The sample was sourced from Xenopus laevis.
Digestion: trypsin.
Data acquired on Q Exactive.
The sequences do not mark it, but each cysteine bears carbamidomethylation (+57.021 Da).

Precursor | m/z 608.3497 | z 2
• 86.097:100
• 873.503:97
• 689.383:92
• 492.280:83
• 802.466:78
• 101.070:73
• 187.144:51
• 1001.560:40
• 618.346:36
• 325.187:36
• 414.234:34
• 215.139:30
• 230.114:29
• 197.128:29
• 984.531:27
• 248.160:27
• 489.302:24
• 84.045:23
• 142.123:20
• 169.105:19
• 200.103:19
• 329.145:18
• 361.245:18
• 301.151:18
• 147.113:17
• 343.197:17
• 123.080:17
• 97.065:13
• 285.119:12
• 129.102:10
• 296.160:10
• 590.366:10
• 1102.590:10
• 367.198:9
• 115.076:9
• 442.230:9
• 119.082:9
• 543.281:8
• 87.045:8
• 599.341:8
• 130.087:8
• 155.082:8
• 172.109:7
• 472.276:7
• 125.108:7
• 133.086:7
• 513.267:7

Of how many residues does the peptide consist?
11 residues long.

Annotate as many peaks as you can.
{"y1 +K": 147.113, "y2 +T": 248.160, "y3 +L": 361.245, "y4 +Q": 489.302, "y5 +E": 618.346, "y6 +A": 689.383, "y7 +L": 802.466, "y8 +A": 873.503, "y9 +Q": 1001.560, "b2 +LT": 215.139, "b3 +Q": 343.197, "b4 +A": 414.234, "y1-H2O": 129.102, "y1-NH3": 130.087, "y4-NH3": 472.276, "y9-NH3": 984.531, "y9-H2O 2+": 492.280, "b2-H2O": 197.128, "b3-H2O": 325.187, "a2": 187.144, "precursor-H2O 2+": 599.341, "internal QA-CO": 172.109, "internal QA": 200.103, "internal TQ": 230.114, "internal TQA": 301.151, "internal AEQ": 329.145, "internal LAEQ": 442.230, "immonium E-H2O": 84.045, "immonium L/I": 86.097, "immonium Q": 101.070}

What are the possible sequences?
LTQALAEQLTK
P(correct): 99%
Competing matches: none found

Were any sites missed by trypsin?
It has none.

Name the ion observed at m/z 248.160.
The peak at m/z 248.160 is the ion y2, which here means the last 2 residues (TK), charge 1+.

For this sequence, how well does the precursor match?
Against the calculated m/z of 608.3508, the error is -1.8 ppm.

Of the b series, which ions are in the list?
b2, b3 and b4.